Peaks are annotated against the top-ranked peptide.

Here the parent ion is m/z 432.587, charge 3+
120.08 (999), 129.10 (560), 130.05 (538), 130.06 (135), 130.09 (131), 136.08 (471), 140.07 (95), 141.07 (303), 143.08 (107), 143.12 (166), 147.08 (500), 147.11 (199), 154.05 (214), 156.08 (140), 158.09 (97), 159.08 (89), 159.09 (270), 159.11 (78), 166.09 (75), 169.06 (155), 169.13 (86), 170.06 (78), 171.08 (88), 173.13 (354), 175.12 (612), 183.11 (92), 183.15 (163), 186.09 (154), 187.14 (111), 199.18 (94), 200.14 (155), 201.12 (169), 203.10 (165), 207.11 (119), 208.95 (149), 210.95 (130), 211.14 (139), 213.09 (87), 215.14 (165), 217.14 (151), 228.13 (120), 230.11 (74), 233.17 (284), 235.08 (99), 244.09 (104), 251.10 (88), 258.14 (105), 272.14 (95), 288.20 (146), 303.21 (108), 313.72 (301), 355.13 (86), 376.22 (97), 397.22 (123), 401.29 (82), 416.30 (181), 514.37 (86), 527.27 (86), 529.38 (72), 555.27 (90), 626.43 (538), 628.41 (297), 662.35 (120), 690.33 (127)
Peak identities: a(2) at 158.09, b(2)-NH3 at 169.06, y(1) at 175.12, b(2) at 186.09, y(3)-NH3 2+ at 200.14, y(2) at 303.21, y(5) 2+ at 313.72, y(3) at 416.30, y(4) at 529.38, y(5) at 626.43
Possible sequences:
* ANQENLPILKR [very high]
Modifications: none
Elemental formula: C56H98N18O17
Share of listed intensity explained: 20%
Bond coverage: 6 of 10
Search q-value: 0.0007
Source protein: Sodium/potassium-transporting ATPase subunit alpha-1 (Atp1a1, Q8VDN2)
Position in protein: 435-445
Neutral mass: 1294.739 Da

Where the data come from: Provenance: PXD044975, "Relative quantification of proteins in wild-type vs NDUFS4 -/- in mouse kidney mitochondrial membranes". This one is from Mus musculus. Proteins were subjected to digestion with trypsin. The instrument in this experiment was Q Exactive HF; ions were fragmented by HCD.